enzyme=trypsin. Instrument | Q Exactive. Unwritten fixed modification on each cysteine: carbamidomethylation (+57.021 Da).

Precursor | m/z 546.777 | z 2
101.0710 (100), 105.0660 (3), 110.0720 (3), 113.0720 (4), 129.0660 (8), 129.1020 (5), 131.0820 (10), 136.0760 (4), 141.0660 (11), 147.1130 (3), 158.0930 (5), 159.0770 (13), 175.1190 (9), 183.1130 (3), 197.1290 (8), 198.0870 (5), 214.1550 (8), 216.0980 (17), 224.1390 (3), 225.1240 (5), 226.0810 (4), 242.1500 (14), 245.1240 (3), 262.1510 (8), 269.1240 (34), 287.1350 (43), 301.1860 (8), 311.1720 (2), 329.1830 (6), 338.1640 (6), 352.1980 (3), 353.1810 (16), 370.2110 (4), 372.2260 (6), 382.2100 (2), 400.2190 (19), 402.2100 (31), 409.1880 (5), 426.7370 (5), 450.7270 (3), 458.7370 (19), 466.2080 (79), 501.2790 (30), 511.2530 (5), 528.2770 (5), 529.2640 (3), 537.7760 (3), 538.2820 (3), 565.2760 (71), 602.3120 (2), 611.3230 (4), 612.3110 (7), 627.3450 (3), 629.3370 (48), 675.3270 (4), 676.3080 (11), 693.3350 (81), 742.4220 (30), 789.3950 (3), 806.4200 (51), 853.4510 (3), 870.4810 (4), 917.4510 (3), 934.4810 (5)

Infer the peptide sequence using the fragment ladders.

Precursor m/z 546.777, charge 2+, neutral mass 1091.539 Da.

We read the y series from the C-terminus, starting from water plus a proton (19.018):
y1 175.1190: +156.1012 = R
y2 262.1510: +87.0320 = S
y3 409.1880: +147.0370 = M(+15.99)
y4 466.2080: +57.0200 = G
y5 565.2760: +99.0680 = V
y6 693.3350: +128.0590 = Q
y7 806.4200: +113.0850 = L/I
y8 934.4810: +128.0610 = Q
Difference between MH+ and the last y ion: 158.07 = a mass that would fit A + S, or G + T

b ions, from the N-terminus, starting at a proton (1.007):
b2 159.0770: +158.0697 = a mass that would fit A + S, or G + T
b3 287.1350: +128.0580 = Q
b4 400.2190: +113.0840 = L/I
b5 528.2770: +128.0580 = Q
b6 627.3450: +99.0680 = V

Combined: [158.0697 Da]QLQVGM[+15.9949]SR. These steps give only the mass of each gap. Read L as L or I.

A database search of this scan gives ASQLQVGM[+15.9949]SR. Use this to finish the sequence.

The gap of 158.0697 is AS, calculated 158.069.
Calculated mass 1091.539 Da; observed 1091.539 Da.

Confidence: 0.99
Annotation: 101.0710 = imm. Q, 131.0820 = a2+, 141.0660 = b2-H2O+, 158.0930 = y1-NH3+, 159.0770 = b2+, 175.1190 = y1+, 198.0870 = internal-SQ-H2O, 214.1550 = internal-QL-CO, 216.0980 = internal-SQ, 242.1500 = internal-QL, 245.1240 = y2-NH3+, 262.1510 = y2+, 269.1240 = b3-H2O+, 287.1350 = b3+, 311.1720 = internal-SQL-H2O, 329.1830 = internal-SQL, 338.1640 = y6-H2O++, 370.2110 = internal-QLQ, 372.2260 = a4+, 382.2100 = b4-H2O+, 400.2190 = b4+, 402.2100 = y4-CH4SO+, 409.1880 = y3+, 458.7370 = y8-H2O++, 466.2080 = y4+, 501.2790 = y5-CH4SO+, 511.2530 = y9++, 528.2770 = b5+, 537.7760 = parent-H2O++, 538.2820 = parent-H2O++ M+1, 565.2760 = y5+, 627.3450 = b6+, 629.3370 = y6-CH4SO+, 675.3270 = y6-H2O+, 676.3080 = y6-NH3+, 693.3350 = y6+, 742.4220 = y7-CH4SO+, 789.3950 = y7-NH3+, 806.4200 = y7+, 870.4810 = y8-CH4SO+, 917.4510 = y8-NH3+, 934.4810 = y8+